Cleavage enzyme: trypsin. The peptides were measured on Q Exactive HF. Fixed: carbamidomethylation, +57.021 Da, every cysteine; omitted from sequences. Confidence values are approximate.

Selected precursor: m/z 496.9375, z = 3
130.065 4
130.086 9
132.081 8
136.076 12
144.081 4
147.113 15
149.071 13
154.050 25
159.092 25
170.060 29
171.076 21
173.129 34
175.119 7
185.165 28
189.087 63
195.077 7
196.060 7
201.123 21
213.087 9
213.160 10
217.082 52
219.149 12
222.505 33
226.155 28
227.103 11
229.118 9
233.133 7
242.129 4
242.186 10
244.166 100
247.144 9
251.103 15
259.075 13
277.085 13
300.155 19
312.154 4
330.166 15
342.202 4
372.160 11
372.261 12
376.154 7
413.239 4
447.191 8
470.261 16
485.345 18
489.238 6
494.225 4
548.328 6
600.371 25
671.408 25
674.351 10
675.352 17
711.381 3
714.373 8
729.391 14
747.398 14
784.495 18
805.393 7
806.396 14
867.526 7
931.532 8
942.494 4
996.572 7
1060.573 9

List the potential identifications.
SELVEM(ox)LADLKPK - 0.99

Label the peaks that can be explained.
{"130.086": "y1-NH3", "147.113": "y1", "189.087": "a2", "217.082": "b2", "226.155": "y2-H2O", "244.166": "y2", "300.155": "internal-LAD", "312.154": "b3-H2O", "330.166": "b3", "342.202": "internal-ELV", "372.261": "y3", "376.154": "internal-VEM(ox)", "413.239": "internal-LADL", "447.191": "internal-M(ox)LAD", "485.345": "y4", "489.238": "internal-LVEM(ox)", "600.371": "y5", "671.408": "y6", "784.495": "y7", "867.526": "y8-CH4SO", "931.532": "y8", "996.572": "y9-CH4SO", "1060.573": "y9"}

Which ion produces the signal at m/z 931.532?
At m/z 931.532: y8, corresponding to the last 8 residues (MLADLKPK), charge 1+.

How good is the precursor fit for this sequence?
Theory gives m/z 496.9375; the error is then +0.1 ppm.

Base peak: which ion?
The peak at m/z 244.166 belongs to y2, i.e. the last 2 residues (PK), charge 1+.